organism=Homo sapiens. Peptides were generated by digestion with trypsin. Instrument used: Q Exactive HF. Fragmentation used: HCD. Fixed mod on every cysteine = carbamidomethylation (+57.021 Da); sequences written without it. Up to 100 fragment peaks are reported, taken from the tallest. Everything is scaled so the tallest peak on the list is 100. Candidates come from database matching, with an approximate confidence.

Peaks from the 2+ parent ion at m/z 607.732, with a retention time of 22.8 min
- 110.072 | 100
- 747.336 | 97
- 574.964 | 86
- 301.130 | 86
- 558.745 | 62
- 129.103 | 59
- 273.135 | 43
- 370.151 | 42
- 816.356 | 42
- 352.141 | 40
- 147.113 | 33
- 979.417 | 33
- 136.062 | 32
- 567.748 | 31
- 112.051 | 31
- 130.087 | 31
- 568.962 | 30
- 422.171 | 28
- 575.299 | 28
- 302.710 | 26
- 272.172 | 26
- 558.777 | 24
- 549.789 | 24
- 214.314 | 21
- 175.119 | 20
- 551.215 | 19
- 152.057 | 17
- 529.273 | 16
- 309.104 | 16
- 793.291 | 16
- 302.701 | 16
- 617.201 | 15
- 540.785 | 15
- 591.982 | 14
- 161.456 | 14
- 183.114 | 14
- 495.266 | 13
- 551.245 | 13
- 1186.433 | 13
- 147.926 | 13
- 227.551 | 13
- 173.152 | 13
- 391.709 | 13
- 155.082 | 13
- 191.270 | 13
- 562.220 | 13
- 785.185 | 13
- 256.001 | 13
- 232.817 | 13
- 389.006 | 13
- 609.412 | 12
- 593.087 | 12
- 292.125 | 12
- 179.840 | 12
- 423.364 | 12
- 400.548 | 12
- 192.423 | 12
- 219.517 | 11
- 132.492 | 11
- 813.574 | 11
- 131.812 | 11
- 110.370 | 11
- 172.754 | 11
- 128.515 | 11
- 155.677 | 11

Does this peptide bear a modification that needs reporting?
Yes, modified as follows: phosphorylation on S3.

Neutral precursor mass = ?
1213.449 Da, which is the difference m/z − 1.00728 multiplied by 2.

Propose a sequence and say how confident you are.
HYS[+79.9663]PVECDK
How sure: very strong, 99%

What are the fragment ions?
110.072 Imm-H | 129.103 y1-H2O | 130.087 y1-NH3 | 147.113 y1 | 273.135 a2 | 301.130 b2 | 370.151 b3-H3PO4 | 422.171 y3 | 551.215 y4 | 558.745 prec-H3PO4^2 | 747.336 y6 | 793.291 b6 | 816.356 y7-H3PO4 | 979.417 y8-H3PO4